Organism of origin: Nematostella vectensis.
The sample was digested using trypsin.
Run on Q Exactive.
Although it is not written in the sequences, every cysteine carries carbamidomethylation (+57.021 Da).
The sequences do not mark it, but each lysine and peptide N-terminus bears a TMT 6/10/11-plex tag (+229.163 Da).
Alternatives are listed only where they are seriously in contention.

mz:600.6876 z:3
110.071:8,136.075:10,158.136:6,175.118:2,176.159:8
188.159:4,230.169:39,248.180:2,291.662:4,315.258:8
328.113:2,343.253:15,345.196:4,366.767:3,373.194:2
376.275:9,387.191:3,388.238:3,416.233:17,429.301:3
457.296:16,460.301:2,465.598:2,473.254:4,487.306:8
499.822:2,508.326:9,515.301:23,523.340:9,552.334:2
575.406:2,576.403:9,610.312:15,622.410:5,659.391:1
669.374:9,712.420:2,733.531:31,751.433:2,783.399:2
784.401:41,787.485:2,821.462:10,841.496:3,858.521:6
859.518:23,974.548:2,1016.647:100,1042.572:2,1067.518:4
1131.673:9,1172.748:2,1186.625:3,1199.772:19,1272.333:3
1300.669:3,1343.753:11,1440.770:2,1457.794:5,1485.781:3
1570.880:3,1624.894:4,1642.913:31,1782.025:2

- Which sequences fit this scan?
  LNPDDPADKK
Reliability: 0.99
Could also be: none

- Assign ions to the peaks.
  1016.647 is y5; 784.401 is b5; 230.169 is intact tag; 733.531 is y2; 457.296 is b2; 343.253 is b1; 1343.753 is y8; 376.275 is y1; 669.374 is b4; 1131.673 is y6; 315.258 is a1; 1457.794 is y9; 1067.518 is b8; 429.301 is a2; 499.822 is y5-H2O^2+; 460.301 is y4^2+; 1440.770 is y9-NH3; 328.113 is internal PDD

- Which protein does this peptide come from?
  Elongation factor 1-gamma (NEMVEDRAFT_v1g178546, A7RIW1), residues 390 to 399.